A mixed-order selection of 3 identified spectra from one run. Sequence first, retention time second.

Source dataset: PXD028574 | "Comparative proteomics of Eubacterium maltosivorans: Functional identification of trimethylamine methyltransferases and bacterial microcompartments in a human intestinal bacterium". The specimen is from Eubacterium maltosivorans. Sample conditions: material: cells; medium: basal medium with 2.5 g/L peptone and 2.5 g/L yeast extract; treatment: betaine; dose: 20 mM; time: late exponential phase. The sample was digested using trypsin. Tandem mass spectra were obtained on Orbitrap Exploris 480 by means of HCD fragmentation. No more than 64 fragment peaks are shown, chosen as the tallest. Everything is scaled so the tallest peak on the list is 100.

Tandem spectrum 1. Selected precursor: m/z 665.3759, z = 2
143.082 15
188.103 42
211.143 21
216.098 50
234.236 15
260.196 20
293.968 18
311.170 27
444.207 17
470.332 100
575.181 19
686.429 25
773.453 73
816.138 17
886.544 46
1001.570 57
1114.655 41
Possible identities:
#1 NTLDLSCIPLLK | 0.99
Fragment matches:
m/z 470.33: y4
m/z 773.45: y7
m/z 1001.57: y9
m/z 216.10: b2
m/z 886.54: y8
m/z 188.10: a2
m/z 1114.66: y10
m/z 311.17: b3-H2O
m/z 686.43: y6
m/z 211.14: internal IP
m/z 260.20: y2
m/z 444.21: b4
tR = 39.7 min

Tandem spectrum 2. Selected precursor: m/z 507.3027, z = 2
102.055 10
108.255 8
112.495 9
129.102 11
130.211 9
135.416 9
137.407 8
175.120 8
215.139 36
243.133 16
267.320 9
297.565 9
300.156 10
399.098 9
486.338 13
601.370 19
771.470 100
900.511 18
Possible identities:
#1 LEGLDVLVR | 0.99
Fragment matches:
m/z 771.47: y7
m/z 215.14: a2
m/z 601.37: y5
m/z 900.51: y8
m/z 243.13: b2
m/z 486.34: y4
m/z 102.06: E immonium
m/z 300.16: b3
m/z 175.12: y1
tR = 28.8 min

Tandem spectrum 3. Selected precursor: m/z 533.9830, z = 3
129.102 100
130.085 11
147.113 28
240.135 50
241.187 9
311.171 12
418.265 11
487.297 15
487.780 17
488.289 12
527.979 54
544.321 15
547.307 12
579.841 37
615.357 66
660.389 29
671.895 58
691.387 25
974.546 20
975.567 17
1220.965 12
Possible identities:
#1 EKIAALGEKIEATVK | 0.99
Fragment matches:
m/z 129.10: y1-H2O
m/z 615.36: y12++
m/z 671.90: y13++
m/z 527.98: precursor-H2O+++
m/z 240.14: b2-H2O
m/z 579.84: y11++
m/z 660.39: y6
m/z 147.11: y1
m/z 974.55: y9
m/z 487.78: y9++
m/z 544.32: y10++
m/z 547.31: y5
m/z 130.09: y1-NH3
m/z 418.27: y4
tR = 25.7 min